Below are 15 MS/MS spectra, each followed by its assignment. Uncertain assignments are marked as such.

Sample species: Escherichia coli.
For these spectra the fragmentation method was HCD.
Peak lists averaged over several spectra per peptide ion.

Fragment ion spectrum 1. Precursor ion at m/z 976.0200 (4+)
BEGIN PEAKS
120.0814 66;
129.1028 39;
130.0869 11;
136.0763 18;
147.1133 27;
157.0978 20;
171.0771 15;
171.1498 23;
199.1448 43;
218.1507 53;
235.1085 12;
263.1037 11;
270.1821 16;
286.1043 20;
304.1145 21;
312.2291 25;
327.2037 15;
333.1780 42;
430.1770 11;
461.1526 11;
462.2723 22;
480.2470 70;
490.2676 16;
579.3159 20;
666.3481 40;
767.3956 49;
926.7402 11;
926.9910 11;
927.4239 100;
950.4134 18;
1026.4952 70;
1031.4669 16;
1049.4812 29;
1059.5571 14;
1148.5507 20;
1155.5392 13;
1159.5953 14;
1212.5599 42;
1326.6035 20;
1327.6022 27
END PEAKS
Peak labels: 147.1133 = y1+ +K, 1059.5571 = y30+++, 1159.5953 = y33+++ +GQD, 199.1448 = b2+ +VV, 312.2291 = b3+ +I, 129.1028 = y1-H2O+, 130.0869 = y1-NH3+, 171.1498 = a2+, 120.0814 = imm F, 136.0763 = imm Y
Suggested sequence: VVILGQDPYHGPGQAHGLAFSVRPGIATPPSLLNMYK
Probability: 0.60

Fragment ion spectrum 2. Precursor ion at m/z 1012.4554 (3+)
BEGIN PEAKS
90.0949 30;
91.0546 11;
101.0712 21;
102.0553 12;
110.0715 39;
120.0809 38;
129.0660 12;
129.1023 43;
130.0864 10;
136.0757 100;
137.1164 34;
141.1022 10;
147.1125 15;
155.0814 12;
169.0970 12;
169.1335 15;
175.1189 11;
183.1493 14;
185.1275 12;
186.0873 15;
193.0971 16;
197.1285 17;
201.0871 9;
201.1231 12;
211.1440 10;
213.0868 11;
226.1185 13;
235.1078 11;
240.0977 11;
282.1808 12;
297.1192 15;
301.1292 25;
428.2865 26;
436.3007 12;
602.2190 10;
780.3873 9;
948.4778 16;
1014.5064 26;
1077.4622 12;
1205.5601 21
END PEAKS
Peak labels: 147.1125 = y1+ +K, 780.3873 = y7+, 948.4778 = y9+ +PA, 1205.5601 = y12+ +PGC, 301.1292 = b2+ +YH, 602.2190 = b5+ +DAD, 1077.4622 = b10+, 129.1023 = y1-H2O+, 130.0864 = y1-NH3+, 226.1185 = int. PAG, 101.0712 = imm Q, 102.0553 = imm E, 110.0715 = imm H, 120.0809 = imm F, 136.0757 = imm Y
Suggested sequence: YHDADVTAFGYEYGQLPGCPAGFKADDK
Probability: 0.90
Elemental formula: C137H191N33O44S; Share of listed intensity explained: 51%; Backbone bonds with an ion: 7 of 27

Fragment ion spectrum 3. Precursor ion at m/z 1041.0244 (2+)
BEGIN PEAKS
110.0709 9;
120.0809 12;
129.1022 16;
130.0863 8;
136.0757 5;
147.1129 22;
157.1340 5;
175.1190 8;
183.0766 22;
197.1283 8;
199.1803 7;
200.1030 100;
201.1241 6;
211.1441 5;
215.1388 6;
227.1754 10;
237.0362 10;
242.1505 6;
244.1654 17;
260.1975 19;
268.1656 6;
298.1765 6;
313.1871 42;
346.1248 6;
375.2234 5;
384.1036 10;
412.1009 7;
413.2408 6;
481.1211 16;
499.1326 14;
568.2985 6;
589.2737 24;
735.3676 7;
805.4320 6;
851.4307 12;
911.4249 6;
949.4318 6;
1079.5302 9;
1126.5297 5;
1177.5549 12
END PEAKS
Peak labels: 147.1129 = y1+ +K, 260.1975 = y2+ +L, 375.2234 = y3+ +D, 805.4320 = y7+, 200.1030 = b2+ +AQ, 313.1871 = b3+ +L, 949.4318 = b9+, 1177.5549 = b11+ +LD, 129.1022 = y1-H2O+, 130.0863 = y1-NH3+, 183.0766 = b2-NH3+, 199.1803 = int. LL-CO, 201.1241 = int. LS, 227.1754 = int. LL, 242.1505 = int. QL, 346.1248 = int. TED, 413.2408 = int. LADL
Suggested sequence: AQLLADLADLDVLSTEDLK plus a potassium ion in place of a proton (+37.956 Da), site not determined
Probability: 0.90

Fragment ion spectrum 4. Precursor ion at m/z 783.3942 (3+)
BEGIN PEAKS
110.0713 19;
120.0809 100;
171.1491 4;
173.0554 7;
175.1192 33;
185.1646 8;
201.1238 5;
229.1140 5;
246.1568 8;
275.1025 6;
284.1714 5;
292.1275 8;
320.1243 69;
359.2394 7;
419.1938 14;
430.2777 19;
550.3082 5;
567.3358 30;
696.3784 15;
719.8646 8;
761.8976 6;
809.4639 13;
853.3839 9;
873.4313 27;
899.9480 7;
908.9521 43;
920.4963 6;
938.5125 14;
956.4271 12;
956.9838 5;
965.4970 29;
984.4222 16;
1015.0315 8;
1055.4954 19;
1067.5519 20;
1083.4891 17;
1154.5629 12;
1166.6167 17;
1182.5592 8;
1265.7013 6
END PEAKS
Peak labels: 175.1192 = y1+ +R, 246.1568 = y2+ +A, 359.2394 = y3+ +L, 430.2777 = y4+ +A, 567.3358 = y5+ +H, 284.1714 = y5++, 696.3784 = y6+ +E, 809.4639 = y7+ +L, 873.4313 = y17++, 908.9521 = y18++ +A, 965.4970 = y19++ +I, 1015.0315 = y20++ +V, 173.0554 = b2+ +DG, 320.1243 = b3+ +F, 419.1938 = b4+ +V, 550.3082 = y5-NH3+, 899.9480 = y18-H2O++, 956.9838 = y19-NH3++, 292.1275 = a3+, 201.1238 = int. VE-CO, 229.1140 = int. VE, 110.0713 = imm H, 120.0809 = imm F
Suggested sequence: DGFVIAGGGGMVVVEELEHALAR plus a sodium ion in place of a proton (+21.982 Da), site not determined
Probability: 0.98

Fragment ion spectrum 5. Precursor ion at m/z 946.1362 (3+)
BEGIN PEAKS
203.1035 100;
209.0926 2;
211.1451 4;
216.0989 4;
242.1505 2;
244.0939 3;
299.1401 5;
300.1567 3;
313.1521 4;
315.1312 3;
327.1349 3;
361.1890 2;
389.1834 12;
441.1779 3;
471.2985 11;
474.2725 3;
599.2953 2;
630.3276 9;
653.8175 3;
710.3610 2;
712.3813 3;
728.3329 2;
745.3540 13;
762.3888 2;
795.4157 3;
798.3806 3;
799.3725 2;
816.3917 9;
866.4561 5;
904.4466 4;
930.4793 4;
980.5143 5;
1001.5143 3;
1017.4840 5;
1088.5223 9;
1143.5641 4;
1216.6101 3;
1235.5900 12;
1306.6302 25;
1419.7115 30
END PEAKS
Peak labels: 203.1035 = y2+ +PS, 327.1349 = b2+ +YY, 441.1779 = b3+ +N, 1017.4840 = b9+, 1088.5223 = b10+ +A, 1235.5900 = b11+ +F, 1306.6302 = b12+ +A, 653.8175 = b12++, 1419.7115 = b13+ +L, 710.3610 = b13++, 904.4466 = b16++ +PQY, 313.1521 = y3-H2O+, 299.1401 = a2+, 211.1451 = int. LP, 216.0989 = int. SQ, 242.1505 = int. LQ, 244.0939 = int. QD, 300.1567 = int. DAL, 315.1312 = int. QDA, 361.1890 = int. AAFA, 389.1834 = int. PQY, 630.3276 = int. PQYLQ, 745.3540 = int. PQYLQD
Suggested sequence: YYNPAVHTAAFALPQYLQDALASQPS
Probability: 0.90
Elemental formula: C131H190N32O39; Share of listed intensity explained: 80%; Backbone bonds with an ion: 9 of 25

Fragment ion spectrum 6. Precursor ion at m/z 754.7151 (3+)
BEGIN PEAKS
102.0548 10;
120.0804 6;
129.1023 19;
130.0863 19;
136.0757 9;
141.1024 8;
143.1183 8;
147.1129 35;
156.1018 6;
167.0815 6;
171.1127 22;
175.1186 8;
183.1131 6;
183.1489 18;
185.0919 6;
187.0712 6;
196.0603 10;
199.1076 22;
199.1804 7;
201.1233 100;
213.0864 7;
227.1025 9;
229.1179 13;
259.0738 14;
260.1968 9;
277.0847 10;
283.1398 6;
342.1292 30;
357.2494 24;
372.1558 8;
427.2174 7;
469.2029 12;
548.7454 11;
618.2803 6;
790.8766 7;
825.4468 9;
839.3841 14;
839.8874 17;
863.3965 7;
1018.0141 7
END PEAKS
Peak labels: 147.1129 = y1+ +K, 260.1968 = y2+ +I, 357.2494 = y3+ +P, 863.3965 = y8+, 229.1179 = b2+ +DL, 129.1023 = y1-H2O+, 130.0863 = y1-NH3+, 201.1233 = a2+, 283.1398 = int. PAN, 342.1292 = int. PED, 618.2803 = int. PEDIY, 102.0548 = imm E, 136.0757 = imm Y
Suggested sequence: DLPEDIYVVIEIPANADPIK with a potassium ion in place of a proton (+37.956 Da) (unlocalised)
Probability: 0.90

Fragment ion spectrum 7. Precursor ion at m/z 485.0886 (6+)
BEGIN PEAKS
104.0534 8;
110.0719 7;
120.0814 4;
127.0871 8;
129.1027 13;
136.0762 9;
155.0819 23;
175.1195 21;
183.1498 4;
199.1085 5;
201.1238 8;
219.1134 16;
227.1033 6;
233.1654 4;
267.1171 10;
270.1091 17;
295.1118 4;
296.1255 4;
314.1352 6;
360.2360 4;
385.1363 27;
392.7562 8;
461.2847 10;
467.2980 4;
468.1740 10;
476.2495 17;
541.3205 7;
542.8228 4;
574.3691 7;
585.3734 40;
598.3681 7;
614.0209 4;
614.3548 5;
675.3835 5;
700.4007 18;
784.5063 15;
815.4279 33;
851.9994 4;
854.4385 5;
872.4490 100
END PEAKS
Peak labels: 175.1195 = y1+ +R, 360.2360 = y3+ +GK, 461.2847 = y4+ +T, 574.3691 = y5+ +L, 784.5063 = y7+ +PL, 392.7562 = y7++, 851.9994 = y15++, 614.0209 = y16+++ +H, 295.1118 = b2+ +YM, 267.1171 = a2+, 296.1255 = int. PES-H2O, 314.1352 = int. PES, 104.0534 = imm M, 110.0719 = imm H, 136.0762 = imm Y, 614.3548 = y16+++ isotope
Suggested sequence: YMPESMDIVHYVDKLDGKPLLTGKR
Probability: 0.90
Elemental formula: C130H209N33O38S2; Share of listed intensity explained: 24%; Backbone bonds with an ion: 8 of 24

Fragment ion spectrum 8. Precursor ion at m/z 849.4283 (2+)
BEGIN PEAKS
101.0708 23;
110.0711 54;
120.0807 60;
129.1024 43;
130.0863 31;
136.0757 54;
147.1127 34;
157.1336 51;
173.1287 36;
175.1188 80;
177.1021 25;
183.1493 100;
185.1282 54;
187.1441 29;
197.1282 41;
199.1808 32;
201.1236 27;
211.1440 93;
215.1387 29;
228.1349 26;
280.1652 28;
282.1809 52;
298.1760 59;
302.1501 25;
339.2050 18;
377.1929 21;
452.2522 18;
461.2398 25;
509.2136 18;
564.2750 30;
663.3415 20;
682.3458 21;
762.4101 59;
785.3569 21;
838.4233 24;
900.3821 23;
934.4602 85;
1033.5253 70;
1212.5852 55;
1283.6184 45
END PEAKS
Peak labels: 175.1188 = y1+ +R, 564.2750 = y6+, 663.3415 = y7+ +V, 762.4101 = y8+ +V, 934.4602 = y10+ +GD, 1033.5253 = y11+ +V, 1212.5852 = y12+ +Y(+15.99), 1283.6184 = y13+ +A, 302.1501 = b3+ +GFP, 177.1021 = a2+, 282.1809 = int. PLA, 461.2398 = int. PLAY(+15.99), 120.0807 = imm F, 136.0757 = imm Y
Suggested sequence: GFPLAY(+15.99)VGDVVGTGSSR
Probability: 0.99
Elemental formula: C75H116N20O25; Share of listed intensity explained: 42%; Backbone bonds with an ion: 9 of 16

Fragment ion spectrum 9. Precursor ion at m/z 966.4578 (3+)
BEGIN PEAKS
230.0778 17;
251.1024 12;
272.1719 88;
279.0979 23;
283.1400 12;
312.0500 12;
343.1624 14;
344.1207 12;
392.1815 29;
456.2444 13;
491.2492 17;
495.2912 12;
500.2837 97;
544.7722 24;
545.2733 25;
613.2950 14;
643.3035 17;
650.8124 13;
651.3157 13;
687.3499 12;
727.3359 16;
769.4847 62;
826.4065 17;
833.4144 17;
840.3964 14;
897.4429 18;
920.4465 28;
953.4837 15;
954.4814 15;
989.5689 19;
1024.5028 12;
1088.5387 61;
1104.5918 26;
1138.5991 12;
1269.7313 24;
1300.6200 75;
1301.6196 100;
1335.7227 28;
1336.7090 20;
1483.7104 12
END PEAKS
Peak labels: 500.2837 = y4+, 833.4144 = y7+ +FAD, 920.4465 = y8+ +S, 1088.5387 = y10+ +PA, 544.7722 = y10++, 1300.6200 = y12+ +PD, 650.8124 = y12++, 840.3964 = b8+, 953.4837 = b9+ +I, 283.1400 = int. PGQ, 495.2912 = int. PGQVI, 545.2733 = y10++ isotope, 651.3157 = y12++ isotope, 954.4814 = b9+ isotope, 1301.6196 = y12+ isotope
Suggested sequence: WGTNPGQVISVN(+0.98)DN(+0.98)IPDPASFADPVER
Probability: 0.80

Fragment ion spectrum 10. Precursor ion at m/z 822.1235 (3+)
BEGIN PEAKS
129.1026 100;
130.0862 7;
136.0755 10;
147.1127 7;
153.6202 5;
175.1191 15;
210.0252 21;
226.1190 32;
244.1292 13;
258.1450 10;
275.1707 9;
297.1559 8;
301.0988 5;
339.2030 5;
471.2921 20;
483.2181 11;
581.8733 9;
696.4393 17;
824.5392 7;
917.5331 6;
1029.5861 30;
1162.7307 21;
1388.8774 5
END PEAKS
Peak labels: 147.1127 = y1+ +K, 275.1707 = y2+ +Q, 471.2921 = y4+ +PV, 696.4393 = y6+ +PK, 824.5392 = y7+ +K, 1162.7307 = y10+ +PQL, 581.8733 = y10++, 1029.5861 = y19++, 129.1026 = y1-H2O+, 130.0862 = y1-NH3+, 258.1450 = y2-NH3+, 297.1559 = int. PQA, 339.2030 = int. PQL, 483.2181 = int. PQAAD, 136.0755 = imm Y
Suggested sequence: YDKPQAADSTPKPQLKPKPVQK
Probability: 0.90
Elemental formula: C111H182N30O33; Share of listed intensity explained: 72%; Backbone bonds with an ion: 7 of 21

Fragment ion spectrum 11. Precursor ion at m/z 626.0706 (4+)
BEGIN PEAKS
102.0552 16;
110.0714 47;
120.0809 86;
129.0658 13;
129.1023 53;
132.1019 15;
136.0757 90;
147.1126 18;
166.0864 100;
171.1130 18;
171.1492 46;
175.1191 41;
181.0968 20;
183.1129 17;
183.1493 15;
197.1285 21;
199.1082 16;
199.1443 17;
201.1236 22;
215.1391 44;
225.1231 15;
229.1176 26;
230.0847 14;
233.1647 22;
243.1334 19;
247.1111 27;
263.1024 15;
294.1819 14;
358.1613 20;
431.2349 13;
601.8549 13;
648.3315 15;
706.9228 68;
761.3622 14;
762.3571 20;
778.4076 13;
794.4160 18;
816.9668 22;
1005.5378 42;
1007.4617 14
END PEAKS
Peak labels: 175.1191 = y1+ +R, 431.2349 = y4+ +ANA, 794.4160 = y7+ +SYL, 648.3315 = y12++, 199.1443 = b2+ +VV, 171.1492 = a2+, 110.0714 = imm H, 120.0809 = imm F, 136.0757 = imm Y
Suggested sequence: VVM(+15.99)TN(+0.98)GVFDILHAGHVSYLANAR
Probability: 0.60

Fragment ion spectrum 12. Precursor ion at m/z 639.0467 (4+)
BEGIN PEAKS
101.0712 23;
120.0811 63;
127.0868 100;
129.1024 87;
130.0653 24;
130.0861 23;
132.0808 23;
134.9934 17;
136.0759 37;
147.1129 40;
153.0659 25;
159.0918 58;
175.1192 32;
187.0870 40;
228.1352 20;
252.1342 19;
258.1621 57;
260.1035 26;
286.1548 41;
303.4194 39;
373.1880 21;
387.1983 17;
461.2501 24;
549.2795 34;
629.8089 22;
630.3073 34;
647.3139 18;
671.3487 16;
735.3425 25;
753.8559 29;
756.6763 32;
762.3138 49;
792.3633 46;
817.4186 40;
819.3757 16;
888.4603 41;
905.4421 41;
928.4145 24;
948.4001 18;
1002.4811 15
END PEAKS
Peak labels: 147.1129 = y1+ +K, 461.2501 = y3+ +WQ, 647.3139 = y5+ +AD, 817.4186 = y7+ +GI, 888.4603 = y8+ +A, 753.8559 = y13++, 756.6763 = y19+++, 286.1548 = b2+ +VW, 129.1024 = y1-H2O+, 130.0861 = y1-NH3+, 258.1621 = a2+, 101.0712 = imm Q, 120.0811 = imm F, 159.0918 = imm W
Suggested sequence: VWFDNRNDPDM(+15.99)MKAGIADWQK
Probability: 0.45
Could also be: VWFDNRNDPDMM(+15.99)KAGIADWQK (confidence 0.40)
The doubt is over which residue is modified.

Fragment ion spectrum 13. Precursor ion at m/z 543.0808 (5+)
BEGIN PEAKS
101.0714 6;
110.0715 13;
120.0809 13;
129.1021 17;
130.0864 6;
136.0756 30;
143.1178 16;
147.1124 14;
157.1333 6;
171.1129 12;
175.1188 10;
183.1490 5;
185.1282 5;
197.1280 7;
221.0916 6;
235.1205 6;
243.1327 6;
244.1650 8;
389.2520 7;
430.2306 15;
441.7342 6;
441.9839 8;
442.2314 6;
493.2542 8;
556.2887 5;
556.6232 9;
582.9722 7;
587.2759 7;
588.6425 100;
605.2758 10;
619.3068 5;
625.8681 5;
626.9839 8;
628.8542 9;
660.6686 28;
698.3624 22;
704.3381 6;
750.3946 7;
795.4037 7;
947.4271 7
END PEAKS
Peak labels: 175.1188 = y1+ +R, 389.2520 = y3+ +TL, 628.8542 = y10++, 556.2887 = y14+++, 588.6425 = y15+++ +P, 626.9839 = y16+++ +D, 660.6686 = y17+++ +T, 698.3624 = y18+++ +I, 750.3946 = y20+++ +GV, 221.0916 = b2+ +YG, 619.3068 = b6+, 143.1178 = int. GL-CO, 171.1129 = int. GL, 235.1205 = int. PH, 243.1327 = int. LE, 110.0715 = imm H, 136.0756 = imm Y, 556.6232 = y14+++ isotope
Suggested sequence: YGLEGVITDPHTGDRRPLTEDTLR
Probability: 0.90
Elemental formula: C116H187N35O40; Share of listed intensity explained: 63%; Backbone bonds with an ion: 10 of 23

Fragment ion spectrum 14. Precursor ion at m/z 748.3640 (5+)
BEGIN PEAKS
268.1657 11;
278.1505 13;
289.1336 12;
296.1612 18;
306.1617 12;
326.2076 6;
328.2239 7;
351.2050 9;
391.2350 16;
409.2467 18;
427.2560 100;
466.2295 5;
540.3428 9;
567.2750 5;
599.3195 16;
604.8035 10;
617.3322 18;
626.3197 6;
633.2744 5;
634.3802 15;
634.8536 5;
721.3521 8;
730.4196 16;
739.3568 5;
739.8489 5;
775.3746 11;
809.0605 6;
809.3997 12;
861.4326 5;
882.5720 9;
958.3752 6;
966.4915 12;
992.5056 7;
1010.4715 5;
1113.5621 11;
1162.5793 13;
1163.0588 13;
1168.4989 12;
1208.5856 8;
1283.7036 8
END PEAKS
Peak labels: 351.2050 = y3+ +GFK, 466.2295 = y4+ +N(+0.98), 567.2750 = y5+ +T, 966.4915 = y9+, 1113.5621 = y10+ +F, 1162.5793 = y21++, 775.3746 = y21+++, 809.0605 = y22+++ +T, 861.4326 = y8-H2O+, 306.1617 = a2+, 809.3997 = y22+++ isotope
Suggested sequence: WFNESKGFGFITPEDGSKDVFVHFSAIQTN(+0.98)GFK
Probability: 0.60

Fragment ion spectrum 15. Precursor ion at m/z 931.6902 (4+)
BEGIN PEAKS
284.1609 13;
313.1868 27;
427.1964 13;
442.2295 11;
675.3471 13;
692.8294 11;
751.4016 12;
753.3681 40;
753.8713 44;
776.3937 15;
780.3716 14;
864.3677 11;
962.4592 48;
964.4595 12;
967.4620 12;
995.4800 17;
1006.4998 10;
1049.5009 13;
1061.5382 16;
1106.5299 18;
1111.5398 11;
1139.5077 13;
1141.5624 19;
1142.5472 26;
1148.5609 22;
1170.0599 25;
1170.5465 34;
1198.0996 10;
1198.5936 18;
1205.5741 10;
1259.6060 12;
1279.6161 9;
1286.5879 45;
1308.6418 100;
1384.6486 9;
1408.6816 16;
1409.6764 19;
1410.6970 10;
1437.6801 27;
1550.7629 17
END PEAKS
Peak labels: 995.4800 = y9+, 1142.5472 = y10+ +F, 1279.6161 = y11+ +H, 427.1964 = y11+++, 1006.4998 = y18++, 1170.0599 = y21++ +PDD, 780.3716 = y21+++, 967.4620 = b8+, 1408.6816 = b25++, 1170.5465 = y21++ isotope
Suggested sequence: WFN(+0.98)ADKGFGFITPDDGSKDVFVHFSAIQNDGYK
Probability: 0.60